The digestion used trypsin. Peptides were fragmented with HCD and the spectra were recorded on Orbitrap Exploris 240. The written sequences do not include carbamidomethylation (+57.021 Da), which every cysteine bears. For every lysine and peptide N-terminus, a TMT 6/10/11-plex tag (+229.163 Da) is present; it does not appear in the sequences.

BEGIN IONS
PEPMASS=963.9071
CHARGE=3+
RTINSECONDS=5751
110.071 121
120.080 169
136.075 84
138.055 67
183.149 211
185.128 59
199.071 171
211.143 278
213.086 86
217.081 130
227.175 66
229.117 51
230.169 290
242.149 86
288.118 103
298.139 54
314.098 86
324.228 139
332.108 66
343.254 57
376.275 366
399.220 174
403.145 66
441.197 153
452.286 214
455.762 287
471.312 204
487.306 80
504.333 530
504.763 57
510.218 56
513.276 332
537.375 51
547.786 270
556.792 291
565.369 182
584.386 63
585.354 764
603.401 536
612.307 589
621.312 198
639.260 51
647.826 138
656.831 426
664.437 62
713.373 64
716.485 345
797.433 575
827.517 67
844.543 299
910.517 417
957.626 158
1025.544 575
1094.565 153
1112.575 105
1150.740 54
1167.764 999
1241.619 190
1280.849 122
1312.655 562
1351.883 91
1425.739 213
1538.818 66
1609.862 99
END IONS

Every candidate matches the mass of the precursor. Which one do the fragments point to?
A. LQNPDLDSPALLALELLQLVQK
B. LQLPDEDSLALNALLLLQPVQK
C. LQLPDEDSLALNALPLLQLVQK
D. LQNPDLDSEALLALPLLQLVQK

Candidate D, LQNPDLDSEALLALPLLQLVQK. Per candidate, the matched b and y ions number 13 for A, 11 for B, 14 for C and 22 for D.

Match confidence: firm, 99%
Fragment assignments: 183.15 = int. LP-CO | 185.13 = int. AL | 199.07 = int. SE-H2O | 211.14 = int. LP | 213.09 = int. PD | 217.08 = int. SE | 227.18 = int. LL | 229.12 = int. DL | 230.17 = tag ion | 242.15 = int. LQ | 288.12 = int. SEA | 314.10 = int. DSE-H2O | 324.23 = int. LPL | 332.11 = int. DSE | 343.25 = b(1) | 376.28 = y(1) | 403.15 = int. DSEA | 441.20 = int. PDLD | 452.29 = int. PLLQ | 471.31 = b(2) | 487.31 = y(2)-NH3 | 504.33 = y(2) | 565.37 = int. PLLQL | 584.39 = y(8)++ | 585.35 = b(3) | 603.40 = y(3) | 664.44 = int. PLLQLV | 716.49 = y(4) | 797.43 = b(5) | 827.52 = y(5)-NH3 | 844.54 = y(5) | 910.52 = b(6) | 957.63 = y(6) | 1025.54 = b(7) | 1094.57 = b(8)-H2O | 1112.58 = b(8) | 1150.74 = y(8)-NH3 | 1167.76 = y(8) | 1241.62 = b(9) | 1280.85 = y(9) | 1312.66 = b(10) | 1351.88 = y(10) | 1425.74 = b(11) | 1538.82 = b(12) | 1609.86 = b(13)